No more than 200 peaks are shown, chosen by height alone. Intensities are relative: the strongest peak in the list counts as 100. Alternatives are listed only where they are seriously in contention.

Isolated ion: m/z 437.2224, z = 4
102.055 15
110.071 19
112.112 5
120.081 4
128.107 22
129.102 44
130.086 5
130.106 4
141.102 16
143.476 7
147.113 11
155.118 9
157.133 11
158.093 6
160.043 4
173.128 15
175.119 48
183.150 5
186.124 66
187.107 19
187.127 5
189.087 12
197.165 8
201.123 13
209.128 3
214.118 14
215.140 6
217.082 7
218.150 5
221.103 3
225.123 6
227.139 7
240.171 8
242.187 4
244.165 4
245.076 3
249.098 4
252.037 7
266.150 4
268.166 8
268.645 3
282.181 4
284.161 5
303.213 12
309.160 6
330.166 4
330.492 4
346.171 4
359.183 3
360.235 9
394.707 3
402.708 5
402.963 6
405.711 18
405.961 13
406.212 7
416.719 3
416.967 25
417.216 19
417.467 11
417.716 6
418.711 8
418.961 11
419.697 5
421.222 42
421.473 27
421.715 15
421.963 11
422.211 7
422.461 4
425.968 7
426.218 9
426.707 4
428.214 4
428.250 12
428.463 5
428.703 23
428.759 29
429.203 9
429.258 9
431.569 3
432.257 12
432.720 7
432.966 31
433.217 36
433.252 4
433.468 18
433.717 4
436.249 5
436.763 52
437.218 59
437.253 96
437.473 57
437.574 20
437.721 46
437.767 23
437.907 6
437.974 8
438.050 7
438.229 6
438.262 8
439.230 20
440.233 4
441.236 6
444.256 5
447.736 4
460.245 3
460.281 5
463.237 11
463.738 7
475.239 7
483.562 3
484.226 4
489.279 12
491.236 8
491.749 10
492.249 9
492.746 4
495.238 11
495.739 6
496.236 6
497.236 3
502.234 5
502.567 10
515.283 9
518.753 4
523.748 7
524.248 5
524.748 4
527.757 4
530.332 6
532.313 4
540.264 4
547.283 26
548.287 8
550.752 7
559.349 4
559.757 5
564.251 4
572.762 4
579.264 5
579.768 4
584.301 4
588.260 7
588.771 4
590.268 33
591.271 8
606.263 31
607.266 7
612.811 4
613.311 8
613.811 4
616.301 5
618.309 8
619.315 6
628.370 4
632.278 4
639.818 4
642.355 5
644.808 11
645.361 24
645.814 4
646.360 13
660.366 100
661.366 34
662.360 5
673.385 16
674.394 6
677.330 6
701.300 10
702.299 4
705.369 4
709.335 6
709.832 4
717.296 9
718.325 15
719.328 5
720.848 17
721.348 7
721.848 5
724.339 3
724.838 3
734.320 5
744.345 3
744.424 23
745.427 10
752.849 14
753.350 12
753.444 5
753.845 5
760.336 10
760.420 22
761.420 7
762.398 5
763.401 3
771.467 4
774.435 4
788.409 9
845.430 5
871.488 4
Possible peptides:
  KLSE[Carbamidomethyl]LEHM[Oxidation]C[Carbamidomethyl]LEKR (very weak, 25%)
  KLSELEHM[Oxidation]C[Carbamidomethyl]LE[Carbamidomethyl]KR (very weak, 15%)
  KLSELEHM[Oxidation]C[Carbamidomethyl]LEK[Carbamidomethyl]R (very weak, 15%)
  KLSELEH[Carbamidomethyl]M[Oxidation]C[Carbamidomethyl]LEKR (very weak, 5%)
These differ only in where the modification sits.
Measured neutral mass: 1744.860 Da
Annotated peaks, assuming the first: 102.06 [E immonium]; 110.07 [H immonium]; 158.09 [y1-NH3+]; 175.12 [y1+]; 242.19 [b2+]; 303.21 [y2+]; 330.49 [y7+++]; 394.71 [y6-CH4SO++]; 421.22 [p-CH4SO++++]; 421.47 [p-CH4SO++++ 13C]; 426.71 [y6++]; 432.26 [y3+]; 432.72 [p-H2O++++]; 432.97 [p-NH3++++]; 433.22 [p-NH3++++ 13C]; 433.47 [p-NH3++++ 13C2]; 433.72 [p-NH3++++ 13C3]; 439.23 [b7-NH3++]; 447.74 [b7++]; 463.24 [y7-CH4SO++]; 463.74 [y7-CH4SO++ 13C]; 495.24 [y7++]; 495.74 [y7++ 13C]; 496.24 [y7++ 13C2]; 502.23 [y11+++]; 515.28 [b4+]; 527.76 [y8-CH4SO++]; 550.75 [y8-H2O++]; 559.76 [y8++]; 584.30 [y9-CH4SO++]; 616.30 [y9++]; 628.37 [b5+]; 677.33 [y10-CH4SO++]; 705.37 [y5+]; 709.34 [y10++]; 709.83 [y10++ 13C]; 720.85 [y11-CH4SO++]; 721.35 [y11-CH4SO++ 13C]; 721.85 [y11-CH4SO++ 13C2]; 752.85 [y11++]; 753.35 [y11++ 13C]; 753.85 [y11++ 13C2]; 788.41 [y6-CH4SO+]

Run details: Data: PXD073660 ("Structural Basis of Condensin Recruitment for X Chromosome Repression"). Taxon: Caenorhabditis elegans. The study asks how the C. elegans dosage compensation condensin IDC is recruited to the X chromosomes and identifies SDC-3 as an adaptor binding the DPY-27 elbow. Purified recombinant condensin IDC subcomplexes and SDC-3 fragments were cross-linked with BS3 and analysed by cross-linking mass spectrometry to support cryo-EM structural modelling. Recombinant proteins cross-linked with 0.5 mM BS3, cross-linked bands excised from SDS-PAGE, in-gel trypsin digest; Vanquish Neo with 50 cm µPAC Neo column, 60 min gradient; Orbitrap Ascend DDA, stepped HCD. Sample conditions: treatment: BS3 cross-linking; dose: 0.5 mM BS3; extract: in-gel trypsin digest of cross-linked bands. The protease here was trypsin. Data acquired on Orbitrap Ascend.